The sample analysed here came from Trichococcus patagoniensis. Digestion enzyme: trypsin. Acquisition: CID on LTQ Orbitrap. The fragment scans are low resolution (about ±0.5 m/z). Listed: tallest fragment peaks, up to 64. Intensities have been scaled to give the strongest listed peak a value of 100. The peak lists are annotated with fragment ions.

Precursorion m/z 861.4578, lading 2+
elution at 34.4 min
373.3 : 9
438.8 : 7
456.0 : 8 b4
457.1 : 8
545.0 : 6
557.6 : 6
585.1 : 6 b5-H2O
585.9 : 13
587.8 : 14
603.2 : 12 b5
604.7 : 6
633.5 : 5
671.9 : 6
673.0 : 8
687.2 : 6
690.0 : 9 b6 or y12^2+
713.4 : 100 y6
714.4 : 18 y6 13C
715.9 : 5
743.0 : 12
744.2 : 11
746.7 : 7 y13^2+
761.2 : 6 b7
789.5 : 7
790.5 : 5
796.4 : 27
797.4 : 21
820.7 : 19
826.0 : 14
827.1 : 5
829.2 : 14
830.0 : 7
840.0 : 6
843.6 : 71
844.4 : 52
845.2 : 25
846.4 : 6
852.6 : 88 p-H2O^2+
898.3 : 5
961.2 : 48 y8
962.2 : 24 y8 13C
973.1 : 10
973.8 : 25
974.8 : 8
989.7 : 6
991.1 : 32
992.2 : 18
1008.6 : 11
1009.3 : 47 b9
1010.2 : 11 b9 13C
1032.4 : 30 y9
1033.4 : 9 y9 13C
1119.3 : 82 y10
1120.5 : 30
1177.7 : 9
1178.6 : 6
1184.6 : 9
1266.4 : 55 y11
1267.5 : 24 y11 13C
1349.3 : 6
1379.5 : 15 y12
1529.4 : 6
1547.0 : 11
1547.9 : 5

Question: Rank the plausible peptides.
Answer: QTLLFSATM(ox)PNEVVR
Reliability: 99%

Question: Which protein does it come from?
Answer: ATP-dependent RNA helicase DbpA (dbpA, A0A2T5IB93), residues 179 to 193.

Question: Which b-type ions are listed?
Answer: b4, b5, b7 and b9.

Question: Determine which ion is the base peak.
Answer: m/z 713.4 is due to y6, that is, the last 6 residues (PNEVVR), charge 1+.

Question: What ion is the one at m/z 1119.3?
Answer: Peak m/z 1119.3 -> y10: the last 10 residues (SATMPNEVVR), charge 1+.